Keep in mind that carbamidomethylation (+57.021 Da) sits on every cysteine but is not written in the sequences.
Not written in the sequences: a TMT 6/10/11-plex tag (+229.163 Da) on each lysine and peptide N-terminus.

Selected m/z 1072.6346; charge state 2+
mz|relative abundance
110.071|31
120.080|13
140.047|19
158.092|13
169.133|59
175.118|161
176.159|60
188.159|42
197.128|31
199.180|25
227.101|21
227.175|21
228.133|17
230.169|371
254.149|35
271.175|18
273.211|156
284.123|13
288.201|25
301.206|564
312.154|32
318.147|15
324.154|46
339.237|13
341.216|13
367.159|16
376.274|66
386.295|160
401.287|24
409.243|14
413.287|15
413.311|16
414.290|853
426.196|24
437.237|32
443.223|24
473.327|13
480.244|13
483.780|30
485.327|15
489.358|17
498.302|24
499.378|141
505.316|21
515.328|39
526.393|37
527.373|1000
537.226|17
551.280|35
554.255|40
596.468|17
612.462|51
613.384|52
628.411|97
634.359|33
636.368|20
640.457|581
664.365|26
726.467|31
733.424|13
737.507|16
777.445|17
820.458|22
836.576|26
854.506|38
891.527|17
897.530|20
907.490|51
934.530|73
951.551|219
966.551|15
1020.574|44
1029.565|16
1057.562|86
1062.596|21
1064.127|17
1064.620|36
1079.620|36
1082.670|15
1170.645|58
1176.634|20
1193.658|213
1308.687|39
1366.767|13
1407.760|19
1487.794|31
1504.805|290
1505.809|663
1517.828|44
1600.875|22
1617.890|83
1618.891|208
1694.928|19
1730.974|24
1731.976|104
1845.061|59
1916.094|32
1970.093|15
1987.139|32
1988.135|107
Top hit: ALILPVDNQPPEINILR (99%)
Modifications: only the fixed ones
Monoisotopic mass: 2143.2568 Da
Precursor error: -1.0 ppm
Share of listed intensity explained: 71%
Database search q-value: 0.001
Protein: Cadherin domain-containing protein (NEMVEDRAFT_v1g207897, A7S788)
Residues: 949-965
Taxon: Nematostella vectensis
Observed mass: 2143.255 Da
Explained peaks: y1-NH3 (158.09), int. PV-CO (169.13), y1 (175.12), int. PV (197.13), int. LI-CO (199.18), int. PE (227.10), int. LI (227.18), int. IN (228.13), cleaved tag (230.17), y2-NH3 (271.18), a1 (273.21), y2 (288.20), b1 (301.21), int. PVD (312.15), int. PPE (324.15), int. INI (341.22), a2 (386.30), y3 (401.29), b2 (414.29), int. PVDN (426.20), int. PPEI (437.24), y4-NH3 (498.30), a3 (499.38), y4 (515.33), b3 (527.37), int. PPEIN (551.28), int. PVDNQ (554.26), a4 (612.46), y5 (628.41), b4 (640.46), int. PPEINI (664.37), b5 (737.51), b6 (836.58), y7 (854.51), y8-NH3 (934.53), y8 (951.55), y9-NH3 (1062.60), precursor-NH3(2+) (1064.13), precursor-NH3(2+) 13C (1064.62), y9 (1079.62), y10-NH3 (1176.63), y10 (1193.66), y11 (1308.69), y12 (1407.76), y13 (1504.81), y14-NH3 (1600.88), y14 (1617.89), y15 (1730.97)

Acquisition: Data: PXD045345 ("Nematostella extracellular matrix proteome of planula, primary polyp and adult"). The sample derives from Nematostella vectensis. Recorded for this sample: material: decellularized mesoglea (extracellular matrix). Proteolysis: trypsin. Instrument of acquisition: Q Exactive.